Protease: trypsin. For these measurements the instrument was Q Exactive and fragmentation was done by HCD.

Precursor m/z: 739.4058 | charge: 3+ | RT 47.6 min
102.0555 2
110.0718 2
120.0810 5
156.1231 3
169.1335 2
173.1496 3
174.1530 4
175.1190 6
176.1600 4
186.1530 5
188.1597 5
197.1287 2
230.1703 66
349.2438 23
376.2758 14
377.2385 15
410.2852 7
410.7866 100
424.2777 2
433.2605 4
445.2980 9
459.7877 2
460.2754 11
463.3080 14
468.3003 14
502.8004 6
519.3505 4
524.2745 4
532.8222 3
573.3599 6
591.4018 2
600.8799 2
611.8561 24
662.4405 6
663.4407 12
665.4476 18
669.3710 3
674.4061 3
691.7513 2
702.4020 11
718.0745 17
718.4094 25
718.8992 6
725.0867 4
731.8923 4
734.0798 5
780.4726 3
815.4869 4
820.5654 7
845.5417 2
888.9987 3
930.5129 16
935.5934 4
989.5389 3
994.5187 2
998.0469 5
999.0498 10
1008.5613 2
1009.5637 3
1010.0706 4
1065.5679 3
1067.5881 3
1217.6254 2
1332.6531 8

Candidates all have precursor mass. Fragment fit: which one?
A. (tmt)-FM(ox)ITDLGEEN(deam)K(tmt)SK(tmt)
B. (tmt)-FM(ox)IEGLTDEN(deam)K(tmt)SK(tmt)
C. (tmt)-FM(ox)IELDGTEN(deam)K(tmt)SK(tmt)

(tmt)-FM(ox)IELDGTEN(deam)K(tmt)SK(tmt) (C). Count the b and y ions that match: 9 for A, 9 for B and 12 for C.

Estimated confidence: secure
Peak labels: y1 (376.2758) | y2 (463.3080) | y3 (820.5654) | y3^2 (410.7866) | y4 (935.5934) | y4^2 (468.3003) | y5^2 (532.8222) | y7^2 (611.8561) | y8^2 (669.3710) | b1 (377.2385) | b2 (524.2745) | b6 (994.5187) | y2-18 (445.2980) | y4-17^2 (459.7877) | b2-64 (460.2754) | b3-64 (573.3599) | b4-64 (702.4020) | b5-64 (815.4869) | b6-64 (930.5129) | b9-64 (1217.6254) | b10-64 (1332.6531) | a1 (349.2438) | precursor-64^3 (718.0745) | imm. E (102.0555) | imm. F (120.0810) | whole tag (230.1703) | precursor-64^3 13C (718.4094)